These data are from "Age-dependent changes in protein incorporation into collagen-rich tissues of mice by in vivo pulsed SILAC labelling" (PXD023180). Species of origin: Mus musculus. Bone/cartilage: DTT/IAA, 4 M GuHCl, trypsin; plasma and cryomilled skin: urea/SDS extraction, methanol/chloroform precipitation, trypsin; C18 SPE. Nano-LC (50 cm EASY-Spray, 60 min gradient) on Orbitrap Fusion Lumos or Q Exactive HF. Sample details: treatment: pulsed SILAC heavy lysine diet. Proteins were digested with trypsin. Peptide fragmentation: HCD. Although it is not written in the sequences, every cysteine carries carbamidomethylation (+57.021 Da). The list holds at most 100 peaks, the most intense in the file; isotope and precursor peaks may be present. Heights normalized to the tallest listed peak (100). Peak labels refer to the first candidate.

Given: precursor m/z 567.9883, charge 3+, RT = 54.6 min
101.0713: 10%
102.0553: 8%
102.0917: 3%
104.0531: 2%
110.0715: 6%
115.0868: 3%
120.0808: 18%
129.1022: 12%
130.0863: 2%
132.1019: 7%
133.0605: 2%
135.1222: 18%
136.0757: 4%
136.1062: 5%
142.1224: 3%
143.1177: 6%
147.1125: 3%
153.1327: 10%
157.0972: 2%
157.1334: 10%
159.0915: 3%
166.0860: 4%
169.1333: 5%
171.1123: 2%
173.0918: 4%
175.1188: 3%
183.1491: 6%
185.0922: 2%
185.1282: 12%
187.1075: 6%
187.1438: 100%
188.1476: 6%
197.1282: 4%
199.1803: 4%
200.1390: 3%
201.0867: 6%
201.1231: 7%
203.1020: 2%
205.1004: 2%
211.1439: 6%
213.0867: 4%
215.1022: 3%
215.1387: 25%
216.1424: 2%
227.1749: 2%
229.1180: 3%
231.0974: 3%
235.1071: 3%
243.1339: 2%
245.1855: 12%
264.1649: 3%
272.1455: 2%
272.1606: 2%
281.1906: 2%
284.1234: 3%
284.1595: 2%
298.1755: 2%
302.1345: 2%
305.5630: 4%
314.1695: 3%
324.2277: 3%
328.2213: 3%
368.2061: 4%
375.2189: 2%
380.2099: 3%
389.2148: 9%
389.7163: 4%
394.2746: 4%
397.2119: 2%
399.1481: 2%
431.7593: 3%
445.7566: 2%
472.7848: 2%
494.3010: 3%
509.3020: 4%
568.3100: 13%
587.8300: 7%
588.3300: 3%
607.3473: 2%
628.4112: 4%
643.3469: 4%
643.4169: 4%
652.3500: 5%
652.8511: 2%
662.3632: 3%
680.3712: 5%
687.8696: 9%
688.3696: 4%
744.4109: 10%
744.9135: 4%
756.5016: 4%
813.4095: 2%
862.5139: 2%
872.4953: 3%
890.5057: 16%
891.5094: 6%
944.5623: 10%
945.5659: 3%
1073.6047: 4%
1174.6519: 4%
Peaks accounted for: 101.0713: immonium Q; 102.0553: immonium E; 104.0531: immonium M; 135.1222: y1-H2O; 136.1062: y1-NH3; 153.1327: y1; 157.1334: int LA-CO; 173.0918: int AE-CO; 185.1282: int LA; 187.1438: a2; 188.1476: a2 isotope; 197.1282: b2-H2O; 199.1803: int IL-CO; 201.0867: int AE; 201.1231: int DL-CO; 203.1020: int ET-CO; 213.0867: int ET-H2O; 215.1387: b2; 216.1424: b2 isotope; 227.1749: int IL; 229.1180: int DL; 231.0974: int ET; 264.1649: y2-NH3; 281.1906: y2; 284.1234: int AET-H2O; 302.1345: int AET; 314.1695: int LAE; 328.2213: b3; 394.2746: y3; 472.7848: y8^2+; 509.3020: y4; 587.8300: y10^2+; 588.3300: y10^2+ isotope; 643.3469: y11-H2O^2+; 643.4169: y5; 652.3500: y11^2+; 652.8511: y11^2+ isotope; 687.8696: y12^2+; 688.3696: y12^2+ isotope; 744.4109: y13^2+; 744.9135: y13^2+ isotope; 756.5016: y6; 944.5623: y8; 945.5659: y8 isotope; 1073.6047: y9; 1174.6519: y10
Top hit: TILAETEGMLK(+6)DLQK(+6)
ID confidence: 0.99
Other candidates: -
Calculated monoisotopic mass: 1700.9421 Da
Precursor error: +0.6 ppm
Matched intensity: 59%
Bond coverage: 12 of 14
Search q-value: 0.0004
Taxon: Mus musculus
Precursor neutral mass: 1700.943 Da
Residues whose order the peaks leave open: T1-I2, G8-M9